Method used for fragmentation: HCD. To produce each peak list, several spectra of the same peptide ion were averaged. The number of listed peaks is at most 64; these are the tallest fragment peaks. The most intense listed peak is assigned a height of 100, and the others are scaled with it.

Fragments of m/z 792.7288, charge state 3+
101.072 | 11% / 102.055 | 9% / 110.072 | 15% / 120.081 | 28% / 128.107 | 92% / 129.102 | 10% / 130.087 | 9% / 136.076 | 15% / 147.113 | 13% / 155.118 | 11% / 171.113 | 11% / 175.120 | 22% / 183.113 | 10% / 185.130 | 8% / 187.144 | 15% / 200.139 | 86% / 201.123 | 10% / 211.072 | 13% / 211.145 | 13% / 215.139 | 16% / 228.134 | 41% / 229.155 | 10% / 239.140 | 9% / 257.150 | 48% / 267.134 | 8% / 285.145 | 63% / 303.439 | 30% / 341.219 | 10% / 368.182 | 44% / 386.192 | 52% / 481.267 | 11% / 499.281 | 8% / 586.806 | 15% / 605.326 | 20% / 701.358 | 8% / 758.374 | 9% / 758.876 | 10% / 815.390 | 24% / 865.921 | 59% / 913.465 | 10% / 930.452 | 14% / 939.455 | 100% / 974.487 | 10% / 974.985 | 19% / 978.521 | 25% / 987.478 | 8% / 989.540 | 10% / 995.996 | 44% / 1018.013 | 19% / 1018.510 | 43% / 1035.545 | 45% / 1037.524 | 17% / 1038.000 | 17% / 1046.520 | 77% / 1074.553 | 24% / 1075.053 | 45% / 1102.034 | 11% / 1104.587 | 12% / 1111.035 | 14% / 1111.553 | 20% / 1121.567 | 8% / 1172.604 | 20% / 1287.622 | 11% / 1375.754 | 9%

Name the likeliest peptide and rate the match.
(+42.01)-IETLFTNDLDHGPYISETLR (almost certain)

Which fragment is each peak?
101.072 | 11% ? / 102.055 | 9% imm(E) / 110.072 | 15% imm(H) / 120.081 | 28% imm(F) / 128.107 | 92% a(1) / 129.102 | 10% ? / 130.087 | 9% ? / 136.076 | 15% imm(Y) / 147.113 | 13% ? / 155.118 | 11% ? / 171.113 | 11% ? / 175.120 | 22% y(1) / 183.113 | 10% int. IS-H2O / 185.130 | 8% ? / 187.144 | 15% int. TL-CO / 200.139 | 86% ? / 201.123 | 10% int. IS / 211.072 | 13% ? / 211.145 | 13% ? / 215.139 | 16% int. TL / 228.134 | 41% ? / 229.155 | 10% ? / 239.140 | 9% ? / 257.150 | 48% a(2) / 267.134 | 8% b(2)-H2O / 285.145 | 63% b(2) / 303.439 | 30% ? / 341.219 | 10% ? / 368.182 | 44% b(3)-H2O / 386.192 | 52% b(3) / 481.267 | 11% b(4)-H2O / 499.281 | 8% b(4) / 586.806 | 15% y(10)^2 / 605.326 | 20% y(5) / 701.358 | 8% ? / 758.374 | 9% y(13)^2 / 758.876 | 10% y(13)^2+i / 815.390 | 24% y(14)^2 / 865.921 | 59% y(15)^2 / 913.465 | 10% ? / 930.452 | 14% y(16)-H2O^2 / 939.455 | 100% y(16)^2 / 974.487 | 10% ? / 974.985 | 19% ? / 978.521 | 25% y(8) / 987.478 | 8% y(17)-NH3^2 / 989.540 | 10% ? / 995.996 | 44% y(17)^2 / 1018.013 | 19% ? / 1018.510 | 43% y(9)-NH3 / 1035.545 | 45% y(9) / 1037.524 | 17% y(18)-H2O^2 / 1038.000 | 17% y(18)-NH3^2 / 1046.520 | 77% y(18)^2 / 1074.553 | 24% ? / 1075.053 | 45% ? / 1102.034 | 11% y(19)-H2O^2 / 1104.587 | 12% ? / 1111.035 | 14% y(19)^2 / 1111.553 | 20% y(19)^2+i / 1121.567 | 8% ? / 1172.604 | 20% y(10) / 1287.622 | 11% y(11) / 1375.754 | 9% ?

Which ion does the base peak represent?
m/z 939.455: y(16)^2, the last 16 residues (FTNDLDHGPYISETLR), charge 2+.

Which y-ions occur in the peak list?
y1, y5, y8, y9, y10, y11, y13, y14, y15, y16, y17, y18 and y19.

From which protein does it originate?
DNA-directed RNA polymerase subunit beta (rpoB, P0A8V2), residues 333 to 352.